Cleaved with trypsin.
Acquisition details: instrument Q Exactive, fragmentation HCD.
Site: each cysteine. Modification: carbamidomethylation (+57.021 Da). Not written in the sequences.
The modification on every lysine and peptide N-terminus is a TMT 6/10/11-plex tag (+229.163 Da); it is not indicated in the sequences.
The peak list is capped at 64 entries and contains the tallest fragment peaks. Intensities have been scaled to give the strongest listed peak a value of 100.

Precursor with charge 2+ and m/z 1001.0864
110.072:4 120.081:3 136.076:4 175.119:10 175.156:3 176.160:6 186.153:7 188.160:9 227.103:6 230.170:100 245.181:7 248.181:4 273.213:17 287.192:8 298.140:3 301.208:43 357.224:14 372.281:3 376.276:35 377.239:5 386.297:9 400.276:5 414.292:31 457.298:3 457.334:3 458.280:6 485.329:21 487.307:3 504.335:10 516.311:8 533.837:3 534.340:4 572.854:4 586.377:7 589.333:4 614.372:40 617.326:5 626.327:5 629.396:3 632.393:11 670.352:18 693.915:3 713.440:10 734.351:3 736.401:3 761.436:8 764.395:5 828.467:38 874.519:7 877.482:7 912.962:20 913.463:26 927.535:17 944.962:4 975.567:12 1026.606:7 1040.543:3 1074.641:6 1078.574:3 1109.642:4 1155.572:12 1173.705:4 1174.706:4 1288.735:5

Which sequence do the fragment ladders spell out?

Precursor m/z = 1001.0864, charge = 2+, neutral mass = 2000.158 Da.

y ions read from the C-terminal end; the starting point is water plus a proton (19.018):
y1 376.276: +357.258 = K(+229.16)
y2 504.335: +128.059 = Q
y3 632.393: +128.058 = Q
y4 761.436: +129.043 = E
y5 874.519: +113.083 = L/I
y6 975.567: +101.048 = T
y7 1074.641: +99.074 = V
y8 1173.705: +99.064 = V
y9 1288.735: +115.030 = D
From the last y ion up to MH+: 712.43 = a stretch of undetermined residues

b series read N-terminus first; origin at a proton (1.007):
b1 301.208: +300.201 = A with the terminal +229.16
b2 414.292: +113.084 = L/I
b3 485.329: +71.037 = A
b4 614.372: +129.043 = E
b5 713.440: +99.068 = V
b6 828.467: +115.027 = D
b7 927.535: +99.068 = V
b8 1026.606: +99.071 = V

ALAEVDVVTLEQQK matches; calculated mass 2000.156 Da. The masses do not tell L from I, so that choice is not read from the ladders.

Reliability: 0.99
Peak identities:
- tag ion, 230.17
- a1, 273.21
- b1, 301.21
- y1, 376.28
- a2, 386.30
- b2, 414.29
- a3, 457.33
- b3, 485.33
- y2-17, 487.31
- y2, 504.34
- a4, 586.38
- b4, 614.37
- y3, 632.39
- b5, 713.44
- y4, 761.44
- b6, 828.47
- y5, 874.52
- b7, 927.54
- y6, 975.57
- b8, 1026.61
- y7, 1074.64
- b9-18, 1109.64
- y8, 1173.71
- y8 13C, 1174.71
- y9, 1288.74